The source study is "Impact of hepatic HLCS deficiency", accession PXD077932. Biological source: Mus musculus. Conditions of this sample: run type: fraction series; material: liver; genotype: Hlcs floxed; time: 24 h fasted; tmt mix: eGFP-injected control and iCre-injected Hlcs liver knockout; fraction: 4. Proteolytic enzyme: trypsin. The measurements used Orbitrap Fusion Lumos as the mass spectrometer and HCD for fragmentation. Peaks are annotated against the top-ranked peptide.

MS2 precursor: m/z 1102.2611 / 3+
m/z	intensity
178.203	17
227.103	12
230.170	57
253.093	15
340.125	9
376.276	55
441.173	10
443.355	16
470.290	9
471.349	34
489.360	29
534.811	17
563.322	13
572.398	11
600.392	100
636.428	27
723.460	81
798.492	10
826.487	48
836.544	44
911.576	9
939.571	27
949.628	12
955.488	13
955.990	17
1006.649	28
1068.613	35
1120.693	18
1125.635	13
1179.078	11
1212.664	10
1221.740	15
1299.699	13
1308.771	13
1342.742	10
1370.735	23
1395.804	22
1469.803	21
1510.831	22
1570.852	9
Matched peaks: y1 +K[TMT6plex] (376.276), y2 +I (489.360), y3 +F (636.428), y4 +S (723.460), y5 +I (836.544), y6 +L (949.628), y7 +G (1006.649), y8 +N (1120.693), y9 +T (1221.740), y10 +S (1308.771), y11 +S (1395.804), y12 +D (1510.831), b2 +K[TMT6plex]I (471.349), b3 +E (600.392), b5 +PE (826.487), b6 +L (939.571), b6++ (470.290), b7 +E (1068.613), b7++ (534.811), b8 +G (1125.635), b8++ (563.322), b9 +S (1212.664), b10 +S (1299.699), b11 +A (1370.735), b12 +V (1469.803), b13 +T (1570.852), b16++ +SHD (955.488), a2 (443.355), a3 (572.398), a5 (798.492), a6 (911.576), a11 (1342.742), internal-EP (227.103), internal-HD (253.093), internal-SHD (340.125), internal-TSHD (441.173), whole tag (230.170), b16++ isotope (955.990)
Likeliest peptide: K[TMT6plex]IEPELEGSSAVTSHDSSTNGLISFIK[TMT6plex], probability 0.98
Modified residues: a TMT 6/10/11-plex tag on K1 and a TMT 6/10/11-plex tag on K27
Elemental formula: C139[13C]8H240N34[15N]2O49
Theoretical neutral mass: 3303.7604 Da
Bond coverage: 23 of 26
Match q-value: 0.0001
Source protein: Glucose-6-phosphate isomerase (Gpi, P06745)
Taxon: Mus musculus
Precursor neutral mass: 3303.761 Da
Order taken from the database: K1-I2, P4-E5, S14-H15